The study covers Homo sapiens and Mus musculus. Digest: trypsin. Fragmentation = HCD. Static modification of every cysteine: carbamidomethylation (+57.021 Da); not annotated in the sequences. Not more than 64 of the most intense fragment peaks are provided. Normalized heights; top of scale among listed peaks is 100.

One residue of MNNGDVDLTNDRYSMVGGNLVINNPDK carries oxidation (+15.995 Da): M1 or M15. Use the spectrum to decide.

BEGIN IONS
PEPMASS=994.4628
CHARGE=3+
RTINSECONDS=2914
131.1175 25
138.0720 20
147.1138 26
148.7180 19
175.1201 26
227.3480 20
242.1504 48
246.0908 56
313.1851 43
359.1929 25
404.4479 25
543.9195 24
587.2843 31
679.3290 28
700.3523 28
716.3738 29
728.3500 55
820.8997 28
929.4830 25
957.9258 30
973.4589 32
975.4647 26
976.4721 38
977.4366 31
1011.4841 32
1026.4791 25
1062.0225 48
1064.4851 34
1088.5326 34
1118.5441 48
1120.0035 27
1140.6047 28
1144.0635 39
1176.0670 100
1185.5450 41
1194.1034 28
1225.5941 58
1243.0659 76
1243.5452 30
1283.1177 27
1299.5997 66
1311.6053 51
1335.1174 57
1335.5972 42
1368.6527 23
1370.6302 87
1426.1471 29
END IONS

The fragment evidence, b2 at 246.0908, y21++ at 1176.0670 and y22++ at 1225.5941, agrees with M15 but not with M1. The site of modification is M15; the peptide is MNNGDVDLTNDRYSM[Oxidation]VGGNLVINNPDK.

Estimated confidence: 0.99
Labelled peaks: 147.1138 is y1 | 246.0908 is b2 | 359.1929 is y3 | 587.2843 is y5 | 700.3523 is y6 | 1011.4841 is y18++ | 1062.0225 is y19++ | 1118.5441 is y20++ | 1140.6047 is y11 | 1144.0635 is y21-CH4SO++ | 1176.0670 is y21++ | 1225.5941 is y22++ | 1283.1177 is y23++ | 1311.6053 is y24++ | 1368.6527 is y25++